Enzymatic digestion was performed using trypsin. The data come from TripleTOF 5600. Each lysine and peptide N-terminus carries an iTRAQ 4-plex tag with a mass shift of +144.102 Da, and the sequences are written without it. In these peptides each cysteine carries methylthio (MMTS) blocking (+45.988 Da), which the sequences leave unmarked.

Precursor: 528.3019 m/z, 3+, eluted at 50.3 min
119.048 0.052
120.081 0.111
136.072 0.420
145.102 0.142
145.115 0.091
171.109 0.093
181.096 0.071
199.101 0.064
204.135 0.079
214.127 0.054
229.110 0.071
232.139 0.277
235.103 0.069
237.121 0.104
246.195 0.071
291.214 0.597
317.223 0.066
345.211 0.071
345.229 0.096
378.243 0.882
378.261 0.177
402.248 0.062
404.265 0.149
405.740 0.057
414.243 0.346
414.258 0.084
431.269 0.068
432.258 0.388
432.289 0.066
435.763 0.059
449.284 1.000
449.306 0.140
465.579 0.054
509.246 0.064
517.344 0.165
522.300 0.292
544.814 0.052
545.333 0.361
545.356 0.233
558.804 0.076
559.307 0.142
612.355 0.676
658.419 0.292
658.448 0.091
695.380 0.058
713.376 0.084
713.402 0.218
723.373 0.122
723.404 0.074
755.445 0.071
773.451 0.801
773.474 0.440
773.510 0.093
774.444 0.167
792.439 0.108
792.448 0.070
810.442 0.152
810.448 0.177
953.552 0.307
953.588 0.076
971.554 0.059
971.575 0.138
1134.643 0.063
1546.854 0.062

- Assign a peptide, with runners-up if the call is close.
  1) SLSLLDPTYASK (prob. 0.99)

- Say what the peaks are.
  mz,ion
291.214,y1
378.243,y2
449.284,y3
612.355,y4
713.402,y5
810.448,y6
232.139,b1
345.229,b2
432.258,b3
545.333,b4
658.419,b5
773.451,b6
971.554,b8
431.269,y3-H2O
695.380,y5-H2O
792.439,y6-H2O
414.243,b3-H2O
755.445,b6-H2O
953.552,b8-H2O
404.265,a3
517.344,a4
522.300,p-H2O+++

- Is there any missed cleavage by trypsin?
  The peptide contains none.

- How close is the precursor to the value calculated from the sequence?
  Since the calculated m/z is 528.3025, the error works out to -1.2 ppm.

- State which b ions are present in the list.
  b1, b2, b3, b4, b5, b6 and b8.

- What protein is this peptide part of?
  Dolichyl-diphosphooligosaccharide--protein glycosyltransferase subunit STT3A (STT3A, Q93ZY3), residues 338 to 349 (other genes whose proteins hold it: 1).